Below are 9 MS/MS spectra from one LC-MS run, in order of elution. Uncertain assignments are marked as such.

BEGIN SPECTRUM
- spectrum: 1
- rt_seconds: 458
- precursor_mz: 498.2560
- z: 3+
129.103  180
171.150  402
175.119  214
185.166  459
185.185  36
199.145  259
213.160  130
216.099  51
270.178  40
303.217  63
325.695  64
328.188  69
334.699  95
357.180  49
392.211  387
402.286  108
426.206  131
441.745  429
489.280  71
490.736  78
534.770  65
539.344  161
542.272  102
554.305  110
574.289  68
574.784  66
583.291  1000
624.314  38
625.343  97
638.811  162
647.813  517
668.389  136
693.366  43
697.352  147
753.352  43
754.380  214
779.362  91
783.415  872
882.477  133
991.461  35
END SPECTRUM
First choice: VVEPAPSRDHTER
Reliability: 0.99
PTMs: none
Theoretical neutral mass: 1491.7430 Da
Precursor mass error: +2.1 ppm
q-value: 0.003
Ion assignments:
- 175.119: y1
- 542.272: y4
- 534.770: y9²⁺
- 583.291: y10²⁺
- 647.813: y11²⁺
- 697.352: y12²⁺
- 199.145: b2
- 328.188: b3
- 490.736: y8-NH3²⁺
- 574.289: y10-H2O²⁺
- 574.784: y10-NH3²⁺
- 638.811: y11-H2O²⁺
- 171.150: a2
- 624.314: int PAPSRD
Probable second peptide in the scan: LVDEHVKR, charge 2, m/z 498.29; its peaks: b2 213.160, y2 303.217, y3 402.286, y4 539.344, y5 668.389, y6 783.415, y7 882.477

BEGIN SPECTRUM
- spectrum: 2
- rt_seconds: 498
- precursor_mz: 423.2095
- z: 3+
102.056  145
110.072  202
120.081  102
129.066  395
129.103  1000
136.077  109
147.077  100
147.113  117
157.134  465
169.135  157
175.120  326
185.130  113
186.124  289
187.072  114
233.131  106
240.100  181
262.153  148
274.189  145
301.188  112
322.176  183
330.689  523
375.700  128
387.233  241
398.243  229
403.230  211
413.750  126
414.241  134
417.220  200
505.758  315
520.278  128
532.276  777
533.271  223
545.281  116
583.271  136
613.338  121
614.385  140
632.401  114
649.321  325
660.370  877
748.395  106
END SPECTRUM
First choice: EQPYHQSPPGK
Reliability: 0.99
PTMs: none
Theoretical neutral mass: 1266.5993 Da
Precursor mass error: +5.8 ppm
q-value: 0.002
Ion assignments:
- 147.113: y1
- 301.188: y3
- 398.243: y4
- 613.338: y6
- 375.700: y7²⁺
- 505.758: y9²⁺
- 129.103: y1-H2O
- 186.124: y2-H2O
- 240.100: b2-H2O
- 102.056: a1
- 110.072: imm H
- 136.077: imm Y

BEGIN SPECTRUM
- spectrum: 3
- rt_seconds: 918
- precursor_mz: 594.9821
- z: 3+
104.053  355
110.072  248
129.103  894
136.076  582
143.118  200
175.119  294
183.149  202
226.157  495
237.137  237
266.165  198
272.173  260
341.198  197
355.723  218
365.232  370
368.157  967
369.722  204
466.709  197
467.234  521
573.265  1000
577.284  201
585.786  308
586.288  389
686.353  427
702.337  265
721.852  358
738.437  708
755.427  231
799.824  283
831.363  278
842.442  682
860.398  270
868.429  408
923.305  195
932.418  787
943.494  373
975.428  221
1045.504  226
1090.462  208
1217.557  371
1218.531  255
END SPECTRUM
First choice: KHVPIYITEDM[Oxidation]VGHK
Reliability: 0.99
PTMs: oxidation on M11
Theoretical neutral mass: 1781.9134 Da
Precursor mass error: +6.2 ppm
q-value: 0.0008
Ion assignments:
- 341.198: y3
- 702.337: y6
- 831.363: y7
- 932.418: y8
- 466.709: y8²⁺
- 1045.504: y9
- 266.165: b2
- 365.232: b3
- 738.437: b6
- 369.722: b6²⁺
- 129.103: y1-H2O
- 868.429: y8-CH4SO
- 104.053: imm M
- 110.072: imm H
- 136.076: imm Y

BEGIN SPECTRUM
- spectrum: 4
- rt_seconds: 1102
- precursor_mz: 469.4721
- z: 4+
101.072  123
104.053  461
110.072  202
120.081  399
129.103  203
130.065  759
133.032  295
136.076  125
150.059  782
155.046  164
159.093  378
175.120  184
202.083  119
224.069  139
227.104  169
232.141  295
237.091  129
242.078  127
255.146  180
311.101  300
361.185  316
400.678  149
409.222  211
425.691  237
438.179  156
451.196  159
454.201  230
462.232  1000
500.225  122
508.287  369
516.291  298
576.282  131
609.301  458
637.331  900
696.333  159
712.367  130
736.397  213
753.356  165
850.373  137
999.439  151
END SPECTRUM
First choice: GENHPHQAQKPEVWSM
Reliability: 0.90
PTMs: none
Theoretical neutral mass: 1873.8530 Da
Precursor mass error: +3.4 ppm
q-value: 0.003
Ion assignments:
- 150.059: y1
- 237.091: y2
- 438.179: b4
- 400.678: b7²⁺
- 999.439: b9
- 500.225: b9²⁺
- 101.072: imm Q
- 104.053: imm M
- 110.072: imm H
- 159.093: imm W

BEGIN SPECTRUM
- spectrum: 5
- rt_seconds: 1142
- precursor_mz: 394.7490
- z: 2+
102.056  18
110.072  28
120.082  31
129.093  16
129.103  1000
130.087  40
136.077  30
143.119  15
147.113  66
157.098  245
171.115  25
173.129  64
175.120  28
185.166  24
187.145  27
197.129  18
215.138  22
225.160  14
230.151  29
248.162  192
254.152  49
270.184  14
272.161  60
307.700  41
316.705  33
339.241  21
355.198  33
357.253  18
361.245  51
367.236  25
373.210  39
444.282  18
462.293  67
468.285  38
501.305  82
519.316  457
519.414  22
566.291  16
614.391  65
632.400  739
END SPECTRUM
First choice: GVLGTITK
Reliability: 0.99
PTMs: none
Theoretical neutral mass: 787.4804 Da
Precursor mass error: +3.9 ppm
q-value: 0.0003
Ion assignments:
- 147.113: y1
- 248.162: y2
- 361.245: y3
- 462.293: y4
- 519.316: y5
- 632.400: y6
- 316.705: y6²⁺
- 157.098: b2
- 270.184: b3
- 130.087: y1-NH3
- 230.151: y2-H2O
- 444.282: y4-H2O
- 501.305: y5-H2O
- 614.391: y6-H2O
- 307.700: y6-H2O²⁺
- 129.103: a2
- 143.119: int LG-CO
- 171.115: int LG
- 187.145: int TI-CO
- 197.129: int TI-H2O
- 215.138: int TI
- 254.152: int LGT-H2O
- 272.161: int LGT
- 373.210: int GTIT

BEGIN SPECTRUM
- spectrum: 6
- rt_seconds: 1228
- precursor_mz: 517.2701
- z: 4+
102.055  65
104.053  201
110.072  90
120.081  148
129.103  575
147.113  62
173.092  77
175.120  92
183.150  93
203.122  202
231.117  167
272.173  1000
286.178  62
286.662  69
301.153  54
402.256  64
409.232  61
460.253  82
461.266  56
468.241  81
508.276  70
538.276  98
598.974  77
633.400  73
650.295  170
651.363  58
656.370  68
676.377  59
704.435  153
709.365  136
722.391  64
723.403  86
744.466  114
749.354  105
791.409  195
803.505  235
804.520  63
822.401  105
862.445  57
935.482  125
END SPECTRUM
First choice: KVEAVEFAVKYDDGKDPR
Reliability: 0.60
Ion assignments:
- 175.120: y1
- 272.173: y2
- 286.662: y5²⁺
- 656.370: b6
- 598.974: b16³⁺
- 301.153: int DGK
- 102.055: imm E
- 120.081: imm F

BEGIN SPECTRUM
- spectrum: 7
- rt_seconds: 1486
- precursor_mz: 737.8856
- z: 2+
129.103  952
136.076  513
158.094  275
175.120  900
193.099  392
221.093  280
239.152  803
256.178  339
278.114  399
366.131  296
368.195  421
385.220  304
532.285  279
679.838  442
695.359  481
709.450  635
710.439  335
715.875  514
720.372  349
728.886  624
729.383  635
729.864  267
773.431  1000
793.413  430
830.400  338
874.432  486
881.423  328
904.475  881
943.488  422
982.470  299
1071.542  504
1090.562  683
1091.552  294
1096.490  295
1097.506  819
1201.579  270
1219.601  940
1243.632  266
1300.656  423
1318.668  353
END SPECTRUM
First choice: VREWMGALQTAGR
Reliability: 0.99
PTMs: none
Theoretical neutral mass: 1473.7511 Da
Precursor mass error: +3.8 ppm
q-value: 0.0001
Ion assignments:
- 175.120: y1
- 532.285: y5
- 773.431: y8
- 904.475: y9
- 1090.562: y10
- 1219.601: y11
- 256.178: b2
- 385.220: b3
- 830.400: b7
- 943.488: b8
- 1071.542: b9
- 1243.632: b11
- 1300.656: b12
- 158.094: y1-NH3
- 1201.579: y11-H2O
- 679.838: y12-NH3²⁺
- 239.152: b2-NH3
- 368.195: b3-NH3
- 728.886: p-H2O²⁺
- 729.383: p-NH3²⁺

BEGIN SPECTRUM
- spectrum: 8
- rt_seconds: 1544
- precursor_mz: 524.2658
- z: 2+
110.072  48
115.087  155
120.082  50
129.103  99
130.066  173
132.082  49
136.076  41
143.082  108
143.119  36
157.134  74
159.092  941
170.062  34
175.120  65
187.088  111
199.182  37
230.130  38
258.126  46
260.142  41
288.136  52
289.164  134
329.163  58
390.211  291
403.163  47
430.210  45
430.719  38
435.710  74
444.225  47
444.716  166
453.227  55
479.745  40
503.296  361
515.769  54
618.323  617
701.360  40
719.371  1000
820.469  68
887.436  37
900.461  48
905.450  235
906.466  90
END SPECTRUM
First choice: AAWTDITGGR
Reliability: 0.99
PTMs: none
Theoretical neutral mass: 1046.5145 Da
Precursor mass error: +2.4 ppm
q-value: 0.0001
Ion assignments:
- 175.120: y1
- 289.164: y3
- 390.211: y4
- 503.296: y5
- 618.323: y6
- 719.371: y7
- 905.450: y8
- 453.227: y8²⁺
- 143.082: b2
- 329.163: b3
- 430.210: b4
- 701.360: y7-H2O
- 887.436: y8-H2O
- 444.225: y8-H2O²⁺
- 444.716: y8-NH3²⁺
- 479.745: y9-H2O²⁺
- 115.087: a2
- 230.130: int AW-CO
- 258.126: int AW
- 260.142: int WT-CO
- 288.136: int WT
- 403.163: int WTD
- 159.092: imm W

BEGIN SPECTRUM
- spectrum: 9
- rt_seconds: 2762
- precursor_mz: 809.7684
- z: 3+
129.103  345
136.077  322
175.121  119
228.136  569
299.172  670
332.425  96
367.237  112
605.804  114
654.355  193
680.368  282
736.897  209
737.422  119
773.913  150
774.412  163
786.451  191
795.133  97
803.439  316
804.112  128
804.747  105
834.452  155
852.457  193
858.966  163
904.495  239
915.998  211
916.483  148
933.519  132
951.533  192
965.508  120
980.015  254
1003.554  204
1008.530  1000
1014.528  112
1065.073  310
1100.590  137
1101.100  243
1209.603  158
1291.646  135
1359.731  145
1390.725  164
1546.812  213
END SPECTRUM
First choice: LNALGGANGIGVVDMVENRLVGMK
Reliability: 0.90
PTMs: none
Theoretical neutral mass: 2426.2774 Da
Precursor mass error: +2.5 ppm
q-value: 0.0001
Ion assignments:
- 1291.646: y11
- 1390.725: y12
- 1546.812: y14
- 773.913: y14²⁺
- 858.966: y16²⁺
- 915.998: y17²⁺
- 980.015: y19²⁺
- 1008.530: y20²⁺
- 1065.073: y21²⁺
- 1100.590: y22²⁺
- 228.136: b2
- 299.172: b3
- 129.103: y1-H2O
- 736.897: y13-NH3²⁺
- 774.412: y14²⁺ iso1
- 1101.100: y22²⁺ iso1

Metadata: Organism: Desulfofundulus sp. TPOSR. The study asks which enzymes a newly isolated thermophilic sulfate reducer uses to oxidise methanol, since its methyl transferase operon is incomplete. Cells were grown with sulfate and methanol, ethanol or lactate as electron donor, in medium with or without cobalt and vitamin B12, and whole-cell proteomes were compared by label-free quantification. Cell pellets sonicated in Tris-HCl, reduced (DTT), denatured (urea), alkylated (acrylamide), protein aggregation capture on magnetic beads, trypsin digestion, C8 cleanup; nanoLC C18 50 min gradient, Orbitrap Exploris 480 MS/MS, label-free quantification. Experimental condition: strain: TPOSR (DSM 110707); genome: GCF_011393055.1; material: cells; treatment: lactate (20 mM) as electron donor; time: mid-exponential phase. The digesting enzyme was trypsin. Setup: Orbitrap Exploris 480, HCD.